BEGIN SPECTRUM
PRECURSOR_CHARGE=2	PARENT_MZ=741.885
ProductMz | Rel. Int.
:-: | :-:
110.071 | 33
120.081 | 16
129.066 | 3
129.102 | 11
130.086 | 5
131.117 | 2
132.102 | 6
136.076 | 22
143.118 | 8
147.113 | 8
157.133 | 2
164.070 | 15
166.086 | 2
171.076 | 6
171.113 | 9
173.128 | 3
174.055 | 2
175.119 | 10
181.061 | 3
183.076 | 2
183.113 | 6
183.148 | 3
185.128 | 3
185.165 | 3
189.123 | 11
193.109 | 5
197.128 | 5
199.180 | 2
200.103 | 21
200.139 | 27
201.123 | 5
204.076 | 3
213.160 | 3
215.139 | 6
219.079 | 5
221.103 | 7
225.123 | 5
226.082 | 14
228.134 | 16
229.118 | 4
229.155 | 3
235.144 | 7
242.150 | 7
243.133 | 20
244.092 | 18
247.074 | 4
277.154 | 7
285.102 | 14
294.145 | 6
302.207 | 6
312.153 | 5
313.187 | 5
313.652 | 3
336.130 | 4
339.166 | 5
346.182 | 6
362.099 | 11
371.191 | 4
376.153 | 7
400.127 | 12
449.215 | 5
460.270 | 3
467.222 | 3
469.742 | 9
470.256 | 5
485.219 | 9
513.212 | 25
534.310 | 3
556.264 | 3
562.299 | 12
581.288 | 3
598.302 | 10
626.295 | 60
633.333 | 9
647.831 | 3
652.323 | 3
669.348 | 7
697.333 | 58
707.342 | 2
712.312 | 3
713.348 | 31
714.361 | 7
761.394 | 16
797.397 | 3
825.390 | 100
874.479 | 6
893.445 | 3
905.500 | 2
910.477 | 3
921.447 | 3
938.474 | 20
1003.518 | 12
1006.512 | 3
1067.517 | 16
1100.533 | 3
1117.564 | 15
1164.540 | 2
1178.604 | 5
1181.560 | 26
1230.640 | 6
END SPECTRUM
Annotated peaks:
132.102 y1
189.123 y2
302.207 y3
285.102 b2
400.127 b3
513.212 b4
626.295 b5
697.333 b6
825.390 b7
938.474 b8
469.742 b8++
1067.517 b9
1181.560 b10
647.831 b11++
171.113 y2-H2O
221.103 b2-CH4SO
336.130 b3-CH4SO
449.215 b4-CH4SO
562.299 b5-CH4SO
633.333 b6-CH4SO
761.394 b7-CH4SO
874.479 b8-CH4SO
921.447 b8-NH3
1003.518 b9-CH4SO
1117.564 b10-CH4SO
1164.540 b10-NH3
1230.640 b11-CH4SO
485.219 a4
598.302 a5
797.397 a7
910.477 a8
157.133 internal-IA-CO
185.128 internal-IA
200.103 internal-AQ
200.139 internal-NI-CO
201.123 internal-DL-CO
215.139 internal-LE-CO
225.123 internal-LE-H2O
226.082 internal-EN-H2O
228.134 internal-NI
229.118 internal-DL
242.150 internal-QL
243.133 internal-LE
244.092 internal-EN
313.187 internal-IAQ
371.191 internal-QLE
376.153 internal-M(ox)DL
110.071 Imm-H
Peptide: HM(ox)DLIAQLENIGL
Confidence: 99%
Lower-ranked matches: none in contention
Modified residues: oxidation on M2
Elemental formula: C64H107N17O21S
Calculated mass: 1481.7548 Da
Share of listed intensity explained: 70%
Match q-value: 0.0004
From protein: ATP synthase mitochondrial F1 complex assembly factor 1 (LOC118270114, A0A2H1V782)
Taxon: Spodoptera frugiperda
Neutral mass: 1481.755 Da

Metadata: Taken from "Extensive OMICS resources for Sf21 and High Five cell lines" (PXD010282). Species listed for the study: Spodoptera frugiperda and Trichoplusia ni. Recorded for this sample: strain: Sf21; material: cells; extract: tryptic peptides, high pH reversed-phase prefractionated; method: MaxQuant Andromeda peak list, HCD FTMS. The sample was digested using trypsin. Peaks come from MaxQuant's processed lists, in which most multiply charged fragments are given as 1+.